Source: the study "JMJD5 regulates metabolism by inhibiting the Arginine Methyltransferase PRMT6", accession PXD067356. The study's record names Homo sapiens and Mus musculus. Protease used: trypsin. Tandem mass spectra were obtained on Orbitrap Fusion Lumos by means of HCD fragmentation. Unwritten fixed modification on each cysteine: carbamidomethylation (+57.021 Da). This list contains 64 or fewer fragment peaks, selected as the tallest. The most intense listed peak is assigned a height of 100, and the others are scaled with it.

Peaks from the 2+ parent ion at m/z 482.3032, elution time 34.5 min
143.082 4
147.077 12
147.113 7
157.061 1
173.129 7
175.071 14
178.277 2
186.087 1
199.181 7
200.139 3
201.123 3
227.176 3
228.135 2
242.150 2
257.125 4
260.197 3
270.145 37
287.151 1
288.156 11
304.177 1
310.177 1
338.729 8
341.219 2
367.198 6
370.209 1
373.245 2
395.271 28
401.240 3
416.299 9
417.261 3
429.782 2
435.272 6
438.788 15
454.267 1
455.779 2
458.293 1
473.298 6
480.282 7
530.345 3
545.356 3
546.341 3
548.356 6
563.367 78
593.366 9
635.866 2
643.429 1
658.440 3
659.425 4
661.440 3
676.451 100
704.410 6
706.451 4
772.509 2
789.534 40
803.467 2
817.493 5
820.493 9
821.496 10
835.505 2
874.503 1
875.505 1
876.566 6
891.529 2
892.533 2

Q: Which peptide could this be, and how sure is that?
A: SSLLFRLK, probability 99%

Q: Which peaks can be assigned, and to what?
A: 676.451 y5 | 563.367 y4 | 789.534 y6 | 270.145 b3-18 | 395.271 y6^2 | 438.788 y7^2 | 175.071 b2 | 147.077 a2 | 288.156 b3 | 416.299 y3 | 338.729 y5^2 | 199.181 internal LL-28 | 173.129 internal SL-28 | 147.113 y1 | 704.410 b6 | 876.566 y7 | 473.298 p-18^2 | 817.493 b7 | 659.425 y5-17 | 545.356 y4-18 | 546.341 y4-17 | 227.176 internal LL | 417.261 internal LFR | 201.123 internal SL | 260.197 y2 | 530.345 internal LLFR | 401.240 b4 | 772.509 y6-17 | 373.245 a4 | 429.782 y7-18^2 | 157.061 b2-18 | 304.177 internal FR

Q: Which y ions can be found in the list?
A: y1, y2, y3, y4, y5, y6 and y7.

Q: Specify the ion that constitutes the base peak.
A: The peak at m/z 676.451 is assigned to y5, which represents the last 5 residues (LFRLK), charge 1+.

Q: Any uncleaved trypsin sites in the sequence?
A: The peptide has 1, after R6.